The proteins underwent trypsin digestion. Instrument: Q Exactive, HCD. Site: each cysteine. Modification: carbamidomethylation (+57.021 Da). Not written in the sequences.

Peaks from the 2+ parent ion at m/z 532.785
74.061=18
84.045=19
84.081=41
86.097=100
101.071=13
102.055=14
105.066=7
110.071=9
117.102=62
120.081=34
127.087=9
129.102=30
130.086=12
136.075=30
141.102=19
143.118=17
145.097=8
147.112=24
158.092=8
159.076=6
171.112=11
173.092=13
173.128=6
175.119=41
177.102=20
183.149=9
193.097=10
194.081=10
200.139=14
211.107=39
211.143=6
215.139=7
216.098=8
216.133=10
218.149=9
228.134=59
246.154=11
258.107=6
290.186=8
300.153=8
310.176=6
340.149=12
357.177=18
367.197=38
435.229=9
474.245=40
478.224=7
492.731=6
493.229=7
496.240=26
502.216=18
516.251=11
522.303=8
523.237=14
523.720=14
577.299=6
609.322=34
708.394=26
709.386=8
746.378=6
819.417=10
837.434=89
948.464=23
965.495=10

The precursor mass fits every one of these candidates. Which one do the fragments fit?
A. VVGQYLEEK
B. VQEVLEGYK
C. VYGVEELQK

Answer B: VQEVLEGYK. Matches (b and y ions) = 2 for A, 10 for B and 2 for C.

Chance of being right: 99%
Annotation: 84.045 (immonium E-H2O), 84.081 (immonium K-NH3), 86.097 (immonium L/I), 101.071 (immonium Q), 102.055 (immonium E), 129.102 (y1-H2O), 130.086 (y1-NH3), 136.075 (immonium Y), 147.112 (y1), 200.139 (a2), 211.107 (b2-NH3), 228.134 (b2), 258.107 (int QE), 300.153 (int LEG), 310.176 (y2), 340.149 (b3-NH3), 357.177 (b3), 367.197 (y3), 474.245 (y8-H2O++), 478.224 (y4-H2O), 496.240 (y4), 609.322 (y5), 708.394 (y6), 819.417 (y7-H2O), 837.434 (y7), 948.464 (y8-NH3), 965.495 (y8)